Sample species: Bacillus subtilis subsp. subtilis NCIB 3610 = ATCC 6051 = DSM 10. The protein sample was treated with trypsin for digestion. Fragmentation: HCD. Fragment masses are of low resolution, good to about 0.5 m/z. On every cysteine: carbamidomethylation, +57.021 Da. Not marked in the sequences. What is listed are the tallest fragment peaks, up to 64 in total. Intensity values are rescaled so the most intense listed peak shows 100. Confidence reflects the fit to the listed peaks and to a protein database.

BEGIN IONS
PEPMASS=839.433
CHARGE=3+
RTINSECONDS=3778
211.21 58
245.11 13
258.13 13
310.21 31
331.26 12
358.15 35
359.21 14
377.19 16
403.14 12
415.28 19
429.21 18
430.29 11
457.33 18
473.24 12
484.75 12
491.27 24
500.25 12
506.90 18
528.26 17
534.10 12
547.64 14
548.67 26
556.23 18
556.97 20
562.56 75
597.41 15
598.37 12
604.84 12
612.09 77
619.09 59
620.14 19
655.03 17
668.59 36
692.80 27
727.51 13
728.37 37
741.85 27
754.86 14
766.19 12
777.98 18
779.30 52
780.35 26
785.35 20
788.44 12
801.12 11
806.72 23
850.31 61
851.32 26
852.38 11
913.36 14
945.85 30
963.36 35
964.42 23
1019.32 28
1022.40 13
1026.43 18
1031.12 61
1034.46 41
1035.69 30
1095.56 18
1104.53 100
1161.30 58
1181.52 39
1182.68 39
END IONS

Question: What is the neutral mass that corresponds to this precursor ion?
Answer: 2515.277 Da; that is (m/z − 1.00728) times 3.

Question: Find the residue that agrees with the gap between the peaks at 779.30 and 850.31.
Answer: A difference of 71.01 is observed; it matches alanine (A), residue mass 71.04.

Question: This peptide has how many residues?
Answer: Peptide length = 23 residues.

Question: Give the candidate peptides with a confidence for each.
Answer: VPLFGICLGHQLFALACGANTEK, 99%

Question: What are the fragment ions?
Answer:
377.19 → y3
491.27 → y4
619.09 → y6
779.30 → y7
850.31 → y8
963.36 → y9
1034.46 → y10
1181.52 → y11
945.85 → y17 2+
1104.53 → y20 2+
310.21 → b3
457.33 → b4
612.09 → b11 2+
741.85 → b13 2+
258.13 → y2-H2O
473.24 → y4-H2O
429.21 → a4
668.59 → b12 2+ or y18 3+
620.14 → y6 isotope
851.32 → y8 isotope
964.42 → y9 isotope

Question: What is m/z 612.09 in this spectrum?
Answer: The ion observed at m/z 612.09 is b11 2+. It represents the first 11 residues (VPLFGICLGHQ), charge 2+.